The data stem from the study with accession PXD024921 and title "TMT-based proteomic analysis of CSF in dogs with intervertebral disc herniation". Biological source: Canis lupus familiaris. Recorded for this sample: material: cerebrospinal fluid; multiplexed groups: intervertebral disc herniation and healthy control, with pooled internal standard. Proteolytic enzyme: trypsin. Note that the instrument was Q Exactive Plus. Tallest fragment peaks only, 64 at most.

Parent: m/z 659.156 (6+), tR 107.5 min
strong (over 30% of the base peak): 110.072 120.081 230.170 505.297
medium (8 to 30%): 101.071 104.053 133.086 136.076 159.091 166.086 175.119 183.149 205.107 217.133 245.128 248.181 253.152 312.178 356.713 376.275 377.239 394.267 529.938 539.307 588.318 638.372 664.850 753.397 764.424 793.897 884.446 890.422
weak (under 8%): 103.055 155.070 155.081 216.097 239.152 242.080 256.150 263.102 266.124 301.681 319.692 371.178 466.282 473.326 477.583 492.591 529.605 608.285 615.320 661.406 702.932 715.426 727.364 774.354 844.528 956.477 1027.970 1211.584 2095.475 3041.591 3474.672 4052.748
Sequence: [TMT6plex]-FQPLNFHDM[Oxidation]FQPFFDMIHQAQQAMDVNLHR via the M+2 peak 40%; or [TMT6plex]-FQPLNFHDMFQPFFDM[Oxidation]IHQAQQAMDVNLHR via the M+2 peak 35%; or [TMT6plex]-FQPLN[Deamidated]FHDM[Oxidation]FQPFFDMIHQAQQAMDVNLHR via the M+1 peak 5%
Neutral mass: 3948.892 Da (M+2 peak)
Ions assigned for the first candidate:
- y1, 175.119
- y2, 312.178
- y4, 539.307
- y5, 638.372
- y5++, 319.692
- y6, 753.397
- y7, 884.446
- y10, 1211.584
- b1, 377.239
- b2, 505.297
- b4, 715.426
- internal PF-CO, 217.133
- internal PF, 245.128
- internal FD, 263.102
- internal HQ, 266.124
- imm Q, 101.071
- imm M, 104.053
- imm H, 110.072
- imm F, 120.081
- tag ion, 230.170